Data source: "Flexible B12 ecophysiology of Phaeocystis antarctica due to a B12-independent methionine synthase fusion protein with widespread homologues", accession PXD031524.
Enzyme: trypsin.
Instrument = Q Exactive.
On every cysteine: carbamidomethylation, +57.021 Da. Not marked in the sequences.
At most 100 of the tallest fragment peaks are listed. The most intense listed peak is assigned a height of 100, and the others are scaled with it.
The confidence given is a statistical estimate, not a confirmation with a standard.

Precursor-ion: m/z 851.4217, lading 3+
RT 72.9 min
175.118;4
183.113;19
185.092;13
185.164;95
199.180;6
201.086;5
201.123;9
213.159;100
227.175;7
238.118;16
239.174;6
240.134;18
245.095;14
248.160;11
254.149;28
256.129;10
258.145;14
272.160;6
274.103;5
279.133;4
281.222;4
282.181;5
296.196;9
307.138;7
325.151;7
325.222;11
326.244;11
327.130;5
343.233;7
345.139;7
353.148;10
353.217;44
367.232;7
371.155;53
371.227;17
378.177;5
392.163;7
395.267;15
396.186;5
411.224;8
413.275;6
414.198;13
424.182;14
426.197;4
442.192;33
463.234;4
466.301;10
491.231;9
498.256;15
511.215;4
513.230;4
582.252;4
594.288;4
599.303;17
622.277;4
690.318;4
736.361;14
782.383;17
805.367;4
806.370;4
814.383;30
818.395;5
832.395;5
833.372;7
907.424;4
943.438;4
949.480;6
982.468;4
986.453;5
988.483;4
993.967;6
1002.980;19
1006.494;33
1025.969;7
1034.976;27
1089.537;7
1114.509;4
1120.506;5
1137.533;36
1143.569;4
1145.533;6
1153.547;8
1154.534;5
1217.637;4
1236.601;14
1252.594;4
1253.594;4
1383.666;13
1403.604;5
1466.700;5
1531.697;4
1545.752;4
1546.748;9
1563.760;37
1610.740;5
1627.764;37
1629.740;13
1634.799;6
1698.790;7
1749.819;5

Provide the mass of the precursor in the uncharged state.
The m/z less the proton mass (1.00728), all multiplied by 3, is 2551.243 Da.

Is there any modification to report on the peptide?
Yes. To report: oxidation on M12.

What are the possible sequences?
VIISAPSADAPM[Oxidation]FVMGVNHTSYTK
Est. probability: 0.99

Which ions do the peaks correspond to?
IS-H2O internal at 183.113, PS internal at 185.092, a2 at 185.164, II-CO internal at 199.180, IS internal at 201.123, b2 at 213.159, II internal at 227.175, SAP-H2O internal at 238.118, PM[Oxidation] internal at 245.095, y2 at 248.160, ISA-H2O internal at 254.149, SAP internal at 256.129, ISA internal at 272.160, SAD internal at 274.103, b3 at 326.244, SADA internal at 345.139, PSAD internal at 371.155, PM[Oxidation]F internal at 392.163, b4-H2O at 395.267, y3 at 411.224, b4 at 413.275, PSADA internal at 442.192, b5-H2O at 466.301, PM[Oxidation]FV internal at 491.231, y4 at 498.256, y5 at 599.303, y6 at 736.361, y14-CH4SO^2+ at 782.383, y14^2+ at 814.383, y23^3+ at 818.395, y7-H2O at 832.395, y7-NH3 at 833.372, y8 at 949.480, y18^2+ at 986.453, y9-H2O at 988.483, y19-CH4SO^2+ at 1002.980, y9 at 1006.494, y19-H2O^2+ at 1025.969, y19^2+ at 1034.976, y10-NH3 at 1120.506, y10 at 1137.533, y11 at 1236.601, y12 at 1383.666, y13-CH4SO at 1466.700, y14-CH4SO at 1563.760, y14-NH3 at 1610.740, y14 at 1627.764, y15-CH4SO at 1634.799, y15 at 1698.790, y16-CH4SO at 1749.819